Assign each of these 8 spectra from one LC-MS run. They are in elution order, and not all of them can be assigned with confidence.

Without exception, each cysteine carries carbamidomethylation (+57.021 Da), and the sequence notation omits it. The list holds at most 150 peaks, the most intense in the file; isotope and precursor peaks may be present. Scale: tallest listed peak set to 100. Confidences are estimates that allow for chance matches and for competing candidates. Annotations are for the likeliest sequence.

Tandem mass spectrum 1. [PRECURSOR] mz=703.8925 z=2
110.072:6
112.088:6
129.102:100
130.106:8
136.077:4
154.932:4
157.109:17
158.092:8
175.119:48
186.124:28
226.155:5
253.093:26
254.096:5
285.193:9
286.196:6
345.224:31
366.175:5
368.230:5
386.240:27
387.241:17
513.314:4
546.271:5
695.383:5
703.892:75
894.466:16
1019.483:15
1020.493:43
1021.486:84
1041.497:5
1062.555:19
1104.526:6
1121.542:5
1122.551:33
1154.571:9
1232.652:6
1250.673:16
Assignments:
  703.89 precursor(2+)
  175.12 y1
  345.22 y3
  1062.56 b9
  157.11 y1-H2O
  1250.67 y11
  894.47 y8
  158.09 y1-NH3
  112.09 R-NH3 immonium
  1232.65 b11
  695.38 precursor-NH3(2+)
  513.31 b4
  136.08 Y immonium
Potential peptides:
* RKVEIGSYEGIR [favoured, 65%]
* RKVEIGSYEGLR [outside chance, 20%]
Neutral mass: 1405.770 Da

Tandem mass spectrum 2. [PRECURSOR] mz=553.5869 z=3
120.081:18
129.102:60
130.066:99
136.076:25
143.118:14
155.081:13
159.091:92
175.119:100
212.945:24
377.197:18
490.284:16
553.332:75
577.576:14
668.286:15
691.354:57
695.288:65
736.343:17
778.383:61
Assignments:
  175.12 y1
  159.09 W immonium
  695.29 b6
  778.38 y7
  691.35 y6
  377.20 y3
  490.28 y4
  668.29 b12-H2O(2+)
Potential peptides:
* NRDHGDWSSNIAMR [probable, 90%]
Calculated mass: 1657.7379 Da
Precursor mass error: +0.6 ppm
Explained intensity: 54%
Backbone bonds with an ion: 6 of 13
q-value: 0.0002
Source protein: Arginine--tRNA ligase (argS, A0AAJ5SH36)
Protein positions: 41-54
Neutral mass: 1657.739 Da

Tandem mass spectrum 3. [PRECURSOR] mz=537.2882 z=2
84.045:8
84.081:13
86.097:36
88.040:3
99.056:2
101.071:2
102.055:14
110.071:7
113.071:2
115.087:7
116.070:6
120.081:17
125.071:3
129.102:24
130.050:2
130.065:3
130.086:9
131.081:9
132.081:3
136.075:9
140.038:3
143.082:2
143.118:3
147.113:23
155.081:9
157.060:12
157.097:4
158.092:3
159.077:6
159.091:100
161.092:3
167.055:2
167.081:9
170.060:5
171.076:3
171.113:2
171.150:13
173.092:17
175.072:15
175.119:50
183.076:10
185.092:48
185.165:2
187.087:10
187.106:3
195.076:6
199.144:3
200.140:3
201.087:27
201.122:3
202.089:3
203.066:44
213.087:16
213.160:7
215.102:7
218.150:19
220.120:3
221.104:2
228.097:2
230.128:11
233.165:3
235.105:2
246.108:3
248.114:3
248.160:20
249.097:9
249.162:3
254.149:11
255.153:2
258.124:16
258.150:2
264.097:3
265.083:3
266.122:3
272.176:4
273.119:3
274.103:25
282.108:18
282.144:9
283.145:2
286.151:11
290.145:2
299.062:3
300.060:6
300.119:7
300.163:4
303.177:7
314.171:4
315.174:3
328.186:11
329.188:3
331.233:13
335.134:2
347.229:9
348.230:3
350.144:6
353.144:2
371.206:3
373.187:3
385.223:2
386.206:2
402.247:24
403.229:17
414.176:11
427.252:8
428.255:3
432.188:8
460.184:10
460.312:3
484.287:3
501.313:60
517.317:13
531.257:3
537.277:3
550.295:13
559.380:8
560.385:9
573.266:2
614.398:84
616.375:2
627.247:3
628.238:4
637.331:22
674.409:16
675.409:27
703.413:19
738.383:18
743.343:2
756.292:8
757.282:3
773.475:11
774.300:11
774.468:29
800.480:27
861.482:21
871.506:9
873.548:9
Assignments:
  159.09 W immonium
  614.40 y5
  501.31 y4
  175.12 y1
  203.07 b2
  86.10 L/I immonium
  800.48 y6
  274.10 b3
  402.25 y3
  175.07 a2
  286.15 y2-NH3
  460.18 b4
  871.51 y7
  84.05 Q-NH3 immonium
  432.19 a4
  303.18 y2
  158.09 y1-NH3
  246.11 a3
  371.21 int(AWL)
  484.29 y4-NH3
  88.04 D immonium
  101.07 Q immonium
  573.27 b5
  385.22 y3-NH3
Potential peptides:
* SDAWLVVQR [probable, 90%]
Calculated mass: 1072.5665 Da
Precursor mass error: -4.4 ppm
Explained intensity: 37%
Backbone bonds with an ion: 7 of 8
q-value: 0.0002
Neutral mass: 1072.562 Da
Probably co-isolated: EAVVDVLVTK, charge 2, m/z 536.82; its peaks: y1 147.11, b2 201.09, y2 248.16, y3 347.23, y4 460.31, y5 559.38, y6 674.41, y7 773.48

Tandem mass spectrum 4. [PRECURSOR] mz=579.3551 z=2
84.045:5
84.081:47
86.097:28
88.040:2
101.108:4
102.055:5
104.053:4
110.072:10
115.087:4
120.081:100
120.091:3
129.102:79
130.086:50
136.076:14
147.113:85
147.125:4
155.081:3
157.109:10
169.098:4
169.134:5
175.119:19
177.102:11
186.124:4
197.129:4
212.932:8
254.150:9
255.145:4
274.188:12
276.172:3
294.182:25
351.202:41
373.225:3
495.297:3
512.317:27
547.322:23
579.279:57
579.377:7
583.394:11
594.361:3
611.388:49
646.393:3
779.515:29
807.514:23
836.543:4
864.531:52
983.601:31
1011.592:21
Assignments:
  120.08 F immonium
  147.11 y1
  129.10 y1-H2O
  864.53 b8
  130.09 y1-NH3
  611.39 b5
  84.08 K-NH3 immonium
  351.20 y3
  983.60 y9-H2O
  779.52 a7
  86.10 L/I immonium
  512.32 b4
  294.18 y2
  807.51 b7
  547.32 y5
  1011.59 b9
  583.39 a5
  254.15 int(PVG)
  169.13 int(VP-CO)
  102.06 E immonium
  84.05 E-H2O immonium
  101.11 K immonium
  197.13 int(VP)
  594.36 b5-NH3
  646.39 y6
  495.30 b4-NH3
  276.17 y2-H2O
Potential peptides:
* RLLEVPVGFK [secure, 99%]
Calculated mass: 1156.6968 Da
Precursor mass error: -1.0 ppm
Explained intensity: 80%
Backbone bonds with an ion: 5 of 9
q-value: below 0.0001
Neutral mass: 1156.696 Da

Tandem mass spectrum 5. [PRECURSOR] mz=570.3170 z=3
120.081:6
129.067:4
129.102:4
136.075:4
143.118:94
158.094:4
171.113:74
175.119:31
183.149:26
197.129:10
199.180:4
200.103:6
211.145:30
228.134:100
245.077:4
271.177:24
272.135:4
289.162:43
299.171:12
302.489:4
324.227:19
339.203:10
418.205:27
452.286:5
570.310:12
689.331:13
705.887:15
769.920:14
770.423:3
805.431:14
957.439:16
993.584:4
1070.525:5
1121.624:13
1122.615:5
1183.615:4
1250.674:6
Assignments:
  228.13 b3
  143.12 a2
  171.11 b2
  289.16 y2
  175.12 y1
  211.15 int(PL)
  418.21 y3
  183.15 int(PL-CO)
  271.18 a4
  324.23 int(PLL)
  957.44 y8-NH3
  705.89 y12(2+)
  769.92 y14(2+)
  805.43 y15(2+)
  689.33 y5
  299.17 b4
  339.20 int(GAPL)
  200.10 int(AGA)
  1070.53 y9-NH3
  272.14 y2-NH3
  129.07 int(AG)
  1183.62 y10-NH3
  245.08 int(DE)
  158.09 y1-NH3
  770.42 y14(2+)+i
Potential peptides:
* VAGAPLLIGLDRDENR [secure, 99%]
Calculated mass: 1707.9268 Da
Precursor mass error: +1.4 ppm
Explained intensity: 89%
Backbone bonds with an ion: 8 of 15
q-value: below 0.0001
Neutral mass: 1707.929 Da

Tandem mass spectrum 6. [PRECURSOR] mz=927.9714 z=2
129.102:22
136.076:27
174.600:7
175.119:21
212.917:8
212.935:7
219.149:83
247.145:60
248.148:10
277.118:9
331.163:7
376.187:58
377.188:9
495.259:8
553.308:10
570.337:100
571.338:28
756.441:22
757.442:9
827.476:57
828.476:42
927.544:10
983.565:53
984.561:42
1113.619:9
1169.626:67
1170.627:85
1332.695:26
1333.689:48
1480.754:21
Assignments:
  570.34 y5
  1170.63 y12+i
  219.15 a2
  1169.63 y12
  247.15 b2
  376.19 b3
  827.48 y8
  983.57 y10
  828.48 y8+i
  984.56 y10+i
  571.34 y5+i
  136.08 Y immonium
  1332.70 y13
  756.44 y7
  175.12 y1
  248.15 b2+i
  553.31 y5-NH3
  377.19 b3+i
  757.44 y7+i
  277.12 int(EF)
Potential peptides:
* FVEFYGEGVASVPLANR [secure, 99%]
Calculated mass: 1853.9312 Da
Precursor mass error: -1.6 ppm
Explained intensity: 85%
Backbone bonds with an ion: 9 of 16
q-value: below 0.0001
Neutral mass: 1853.928 Da

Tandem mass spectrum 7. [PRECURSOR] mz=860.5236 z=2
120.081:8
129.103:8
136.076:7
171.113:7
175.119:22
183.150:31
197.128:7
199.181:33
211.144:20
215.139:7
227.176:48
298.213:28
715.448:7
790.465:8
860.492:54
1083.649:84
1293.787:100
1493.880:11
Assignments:
  1293.79 y13
  1083.65 y11
  227.18 b2
  199.18 a2
  183.15 int(PL-CO)
  298.21 b3
  175.12 y1
  211.14 int(PL)
  1493.88 y15
  171.11 int(GL)
  215.14 int(TL)
  715.45 y7
  197.13 int(TL-H2O)
Potential peptides:
* IIAEPLPTGLGTLVAVR [probable, 90%]
Calculated mass: 1719.0295 Da
Precursor mass error: +1.9 ppm
Explained intensity: 83%
Backbone bonds with an ion: 6 of 16
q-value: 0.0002
Neutral mass: 1719.033 Da

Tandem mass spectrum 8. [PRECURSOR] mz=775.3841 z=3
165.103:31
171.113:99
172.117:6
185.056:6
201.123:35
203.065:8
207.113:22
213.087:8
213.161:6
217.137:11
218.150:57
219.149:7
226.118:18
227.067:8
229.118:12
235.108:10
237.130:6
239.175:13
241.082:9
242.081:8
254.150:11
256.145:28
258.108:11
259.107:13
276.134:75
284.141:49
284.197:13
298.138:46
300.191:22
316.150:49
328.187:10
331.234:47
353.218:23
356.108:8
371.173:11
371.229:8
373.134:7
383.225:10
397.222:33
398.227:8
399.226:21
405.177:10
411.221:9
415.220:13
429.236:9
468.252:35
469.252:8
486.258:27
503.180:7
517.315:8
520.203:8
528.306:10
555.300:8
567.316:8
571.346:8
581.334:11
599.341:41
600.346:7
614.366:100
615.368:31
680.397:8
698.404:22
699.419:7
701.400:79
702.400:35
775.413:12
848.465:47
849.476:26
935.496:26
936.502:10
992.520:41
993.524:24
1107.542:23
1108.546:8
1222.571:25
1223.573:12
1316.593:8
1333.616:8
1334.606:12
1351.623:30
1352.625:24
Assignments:
  614.37 y5
  171.11 b2
  701.40 y6
  276.13 int(FQ)
  218.15 y2
  316.15 int(LDS)
  284.14 int(PW)
  848.47 y7
  331.23 y3
  298.14 int(LDS-H2O)
  599.34 b6
  992.52 y9
  201.12 y2-NH3
  468.25 y8(2+)
  702.40 y6+i
  397.22 int(PWL)
  615.37 y5+i
  1351.62 y12
  256.15 int(PW-CO)
  486.26 b5
  849.48 y7+i
  935.50 y8
  1222.57 y11
  993.52 y9+i
  1352.63 y12+i
  1107.54 y10
  207.11 int(SF-CO)
  698.40 b7
  300.19 int(SLV)
  399.23 b4
  284.20 b3
  415.22 int(VLDS)
  1223.57 y11+i
  1334.61 y12-NH3
  229.12 int(LD)
  258.11 int(QE)
  581.33 b6-H2O
  371.17 int(SPW)
  328.19 int(VLD)
  235.11 int(SF)
  405.18 int(FQE)
  936.50 y8+i
  429.24 int(LDSL)
  571.35 a6
  517.32 y4
  1108.55 y10+i
  203.07 int(DS)
  1333.62 y12-H2O
  398.23 int(PWL)+i
  371.23 a4
  520.20 int(FQED)
  680.40 b7-H2O
  600.35 b6+i
  373.13 int(QED)
  185.06 int(DS-H2O)
  213.16 int(VL)
  172.12 b2+i
Potential peptides:
* AVLDSLVFQEDDGSFSPWLAK [secure, 99%]
Calculated mass: 2323.1372 Da
Precursor mass error: -2.9 ppm
Explained intensity: 85%
Backbone bonds with an ion: 17 of 20
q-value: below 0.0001
Neutral mass: 2323.130 Da

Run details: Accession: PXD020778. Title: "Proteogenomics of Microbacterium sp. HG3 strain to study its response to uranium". The sample was prepared from Microbacterium sp. Sample details: strain: HG3. The protease here was trypsin. The mass spectrometer used for acquisition was Q Exactive HF.